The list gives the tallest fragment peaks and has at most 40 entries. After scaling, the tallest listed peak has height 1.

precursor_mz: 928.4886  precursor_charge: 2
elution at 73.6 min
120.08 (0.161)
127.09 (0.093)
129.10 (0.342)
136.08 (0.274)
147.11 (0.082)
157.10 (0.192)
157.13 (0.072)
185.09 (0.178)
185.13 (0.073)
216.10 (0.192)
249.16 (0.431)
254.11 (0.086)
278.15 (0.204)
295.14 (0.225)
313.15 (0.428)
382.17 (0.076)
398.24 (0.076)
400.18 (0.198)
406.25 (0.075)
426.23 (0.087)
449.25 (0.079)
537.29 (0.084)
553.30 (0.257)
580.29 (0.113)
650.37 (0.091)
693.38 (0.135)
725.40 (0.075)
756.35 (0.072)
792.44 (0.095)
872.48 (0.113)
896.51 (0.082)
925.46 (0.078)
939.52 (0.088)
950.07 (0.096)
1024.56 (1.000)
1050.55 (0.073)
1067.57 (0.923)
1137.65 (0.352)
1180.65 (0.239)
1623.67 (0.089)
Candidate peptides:
1) LYSPSQIGAFVLMK(carb)MK [55%]
2) (carb)-LYSPSQIGAFVLMKMK [25%]
Too few site-determining ions to place the modification firmly.
Measured neutral mass: 1854.963 Da
Fragment annotation, taking the likeliest candidate: y9 (1067.57), a2 (249.16), int PSQ (313.15), y1-H2O (129.10), imm(Y) (136.08), y10 (1180.65), int PSQ-H2O (295.14), y2 (278.15), int SPSQ (400.18), imm(F) (120.08), y5 (693.38), y4 (580.29), y6 (792.44), y7 (939.52), int PSQI (426.23), y1 (147.11), y3 (449.25), y9-NH3 (1050.55)

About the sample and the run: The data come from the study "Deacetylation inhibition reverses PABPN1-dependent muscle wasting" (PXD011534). Sample: Mus musculus. Muscle protein reduced (DTT), alkylated (IAA), trypsin-digested; acetyl-lysine peptides enriched with PTMScan immunoaffinity beads, C18 cleanup; one-hour gradient on Q Exactive HF, technical duplicates. Sample details: genotype: PABPN1 knockdown (shRNA); extract: acetyl-lysine peptide enrichment. Digested with trypsin.